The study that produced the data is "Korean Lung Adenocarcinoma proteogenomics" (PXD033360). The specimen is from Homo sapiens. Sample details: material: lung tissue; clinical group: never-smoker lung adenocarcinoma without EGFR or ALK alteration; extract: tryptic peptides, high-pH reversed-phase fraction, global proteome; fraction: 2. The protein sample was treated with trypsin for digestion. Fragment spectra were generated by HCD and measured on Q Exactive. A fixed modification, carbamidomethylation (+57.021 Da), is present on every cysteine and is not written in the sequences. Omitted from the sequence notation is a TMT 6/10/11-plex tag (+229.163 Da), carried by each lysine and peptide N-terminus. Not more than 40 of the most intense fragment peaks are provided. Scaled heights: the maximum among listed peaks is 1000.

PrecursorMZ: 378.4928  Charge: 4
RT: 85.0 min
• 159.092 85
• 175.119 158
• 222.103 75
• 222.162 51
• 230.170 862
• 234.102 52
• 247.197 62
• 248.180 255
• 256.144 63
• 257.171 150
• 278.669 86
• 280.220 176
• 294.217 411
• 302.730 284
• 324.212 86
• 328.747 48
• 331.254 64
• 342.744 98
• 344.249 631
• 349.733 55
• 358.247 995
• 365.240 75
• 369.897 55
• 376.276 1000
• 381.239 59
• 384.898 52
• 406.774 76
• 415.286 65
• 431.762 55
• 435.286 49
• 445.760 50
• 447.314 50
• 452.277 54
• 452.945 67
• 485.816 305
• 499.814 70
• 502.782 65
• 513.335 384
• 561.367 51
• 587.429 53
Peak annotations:
376.28: y1
587.43: b1
294.22: b1(2+)
358.25: b3(2+)
406.77: b4(2+)
349.73: b3-NH3(2+)
230.17: whole tag
Top hit: KAGPPPEK
Chance of being right: 80%